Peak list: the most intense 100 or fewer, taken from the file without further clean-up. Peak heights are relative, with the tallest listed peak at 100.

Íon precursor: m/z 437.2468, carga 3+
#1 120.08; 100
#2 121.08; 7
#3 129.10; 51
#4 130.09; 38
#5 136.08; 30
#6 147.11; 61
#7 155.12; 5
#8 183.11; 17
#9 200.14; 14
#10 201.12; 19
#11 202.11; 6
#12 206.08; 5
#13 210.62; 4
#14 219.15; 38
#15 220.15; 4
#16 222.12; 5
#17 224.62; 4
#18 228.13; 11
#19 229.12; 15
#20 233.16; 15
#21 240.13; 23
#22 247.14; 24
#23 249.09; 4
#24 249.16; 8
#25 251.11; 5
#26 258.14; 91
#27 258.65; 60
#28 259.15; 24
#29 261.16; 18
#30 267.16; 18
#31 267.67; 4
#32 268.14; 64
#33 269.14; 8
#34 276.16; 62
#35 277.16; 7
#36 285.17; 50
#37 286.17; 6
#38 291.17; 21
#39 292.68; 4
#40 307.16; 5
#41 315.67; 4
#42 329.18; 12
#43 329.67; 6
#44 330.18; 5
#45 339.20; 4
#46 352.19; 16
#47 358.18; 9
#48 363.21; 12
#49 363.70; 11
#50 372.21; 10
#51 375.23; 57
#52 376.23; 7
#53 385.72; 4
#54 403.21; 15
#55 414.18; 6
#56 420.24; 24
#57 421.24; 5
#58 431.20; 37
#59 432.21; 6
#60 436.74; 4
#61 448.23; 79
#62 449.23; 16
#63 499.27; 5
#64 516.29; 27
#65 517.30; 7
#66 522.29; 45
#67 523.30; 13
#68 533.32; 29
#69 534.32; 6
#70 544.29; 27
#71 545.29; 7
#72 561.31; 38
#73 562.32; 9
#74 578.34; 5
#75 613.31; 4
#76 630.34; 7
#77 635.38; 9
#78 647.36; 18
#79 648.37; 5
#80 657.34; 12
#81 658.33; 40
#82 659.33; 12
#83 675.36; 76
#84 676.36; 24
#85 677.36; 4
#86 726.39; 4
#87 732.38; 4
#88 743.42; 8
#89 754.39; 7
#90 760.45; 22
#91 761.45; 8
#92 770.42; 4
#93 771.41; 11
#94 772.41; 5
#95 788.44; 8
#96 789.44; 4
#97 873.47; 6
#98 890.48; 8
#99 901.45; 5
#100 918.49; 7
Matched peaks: immonium F = 120.08 | immonium F 13C = 121.08 | y1-18 = 129.10 | y1-17 = 130.09 | immonium Y = 136.08 | y1 = 147.11 | internal IN-28 = 200.14 | internal VE-28 = 201.12 | internal FV-28 = 219.15 | internal FV-28 13C = 220.15 | b3^2+ = 224.62 | internal IN = 228.13 | internal VE = 229.12 | internal LF-28 = 233.16 | internal FV = 247.14 | y2-18 = 258.14 | internal LF = 261.16 | b2-17 = 268.14 | b2-17 13C = 269.14 | y2 = 276.16 | y2 13C = 277.16 | b2 = 285.17 | b2 13C = 286.17 | b5-18^2+ = 329.18 | y3 = 375.23 | b6-18^2+ = 385.72 | a3 = 420.24 | a3 13C = 421.24 | b3-17 = 431.20 | b3-17 13C = 432.21 | b3 = 448.23 | b3 13C = 449.23 | y4 = 522.29 | y4 13C = 523.30 | a4 = 533.32 | a4 13C = 534.32 | b4-17 = 544.29 | b4-17 13C = 545.29 | b4 = 561.31 | b4 13C = 562.32 | y5 = 635.38 | a5 = 647.36 | a5 13C = 648.37 | b5-18 = 657.34 | b5-17 = 658.33 | b5-17 13C = 659.33 | b5 = 675.36 | b5 13C = 676.36 | b5 13C2 = 677.36 | a6 = 760.45 | a6 13C = 761.45 | b6-18 = 770.42 | b6-17 = 771.41 | b6-17 13C = 772.41 | b6 = 788.44 | b6 13C = 789.44 | b7-17 = 918.49
Likeliest peptide: QRYINLFVEK (firm)
Modified residues: none
Theoretical neutral mass: 1308.7190 Da
Error: -0.3 ppm
Explained intensity: 77%
Bond coverage: 8 of 9
Neutral mass: 1308.719 Da

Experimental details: Experimental condition: run type: standard. The method of fragmentation was HCD. Material: synthetic peptides.